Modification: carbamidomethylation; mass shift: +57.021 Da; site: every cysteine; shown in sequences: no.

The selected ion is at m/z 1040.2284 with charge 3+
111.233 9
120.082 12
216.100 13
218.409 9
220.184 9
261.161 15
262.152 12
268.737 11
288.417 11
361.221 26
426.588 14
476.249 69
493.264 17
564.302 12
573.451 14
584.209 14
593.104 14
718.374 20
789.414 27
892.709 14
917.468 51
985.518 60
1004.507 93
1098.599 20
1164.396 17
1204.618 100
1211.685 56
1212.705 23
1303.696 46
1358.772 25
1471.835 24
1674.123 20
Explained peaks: 262.152 y2, 361.221 y3, 476.249 y4, 718.374 y6, 789.414 y7, 917.468 y8, 1004.507 y9, 1204.618 y11, 1303.696 y12, 985.518 b9, 493.264 b9(2+), 1098.599 b10, 1211.685 b11, 1358.772 b12, 1471.835 b13, 216.100 int(NT), 261.161 int(IF), 120.082 immonium F
Peptide matches:
  VRDLGMVVDLIFLNTEVSLSQALEDVSR (0.99)
PTMs: none | Calculated monoisotopic mass: 3117.6380 Da | Precursor mass error: +8.1 ppm | Explained intensity: 78% | Bond coverage: 14 of 27 | From protein: Nuclear receptor coactivator 5 (NCOA5, Q9HCD5) | Position in protein: 220-247 | Taxon: Homo sapiens | Measured neutral mass: 3117.663 Da | Stretches of unproven order: V1-D9, N14-E16, S18-L19, L23-E24, S27-R28

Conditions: Sampled organism(s): Homo sapiens. Peptides were produced with trypsin as the protease. Acquired with HCD fragmentation.